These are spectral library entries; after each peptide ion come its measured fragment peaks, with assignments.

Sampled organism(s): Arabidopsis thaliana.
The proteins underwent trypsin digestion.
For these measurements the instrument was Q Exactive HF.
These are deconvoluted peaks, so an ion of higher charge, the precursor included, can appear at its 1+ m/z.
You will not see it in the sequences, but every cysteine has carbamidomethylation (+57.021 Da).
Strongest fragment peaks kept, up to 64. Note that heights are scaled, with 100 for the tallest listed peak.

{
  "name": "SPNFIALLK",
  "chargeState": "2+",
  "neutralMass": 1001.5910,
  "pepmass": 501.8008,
  "mz": [70.066,72.081,74.061,84.045,84.081,86.097,87.056,89.060,101.071,102.055,104.053,110.072,120.081,129.102,130.066,130.086,133.086,136.076,147.113,155.070,157.097,159.091,173.129,175.087,175.119,185.092,185.129,185.165,201.124,203.139,212.103,213.159,215.138,225.123,233.165,234.123,243.134,249.098,260.196,298.212,299.136,306.159,338.182,373.281,444.317,457.656,469.223,493.298,557.401,587.372,605.341,632.287,669.340,694.387,704.471,711.406,760.335,791.445,818.514,893.450,898.544,915.566,986.289,1040.522],
  "i": [40,19,16,7,15,100,16,7,8,9,7,7,49,26,5,17,9,13,41,6,41,17,6,13,14,23,6,12,7,9,16,12,8,11,9,6,7,9,17,6,5,8,7,7,18,10,12,5,18,5,9,22,11,8,20,7,6,10,28,7,10,56,17,5],
  "assignment": ["imm P","","","","imm K-NH3","imm L/I","imm N","","","","","","imm F","y1-H2O","","y1-NH3","","","y1","","a2","","","","","b2","int(IA)","","","","int(PN)","","","","","","","","y2","int(IAL)","b3","","","y3","y4","","","","y5","","","","","","y6","","","","y7","","y8-NH3","y8","",""]
}
Conf.: confident, 99%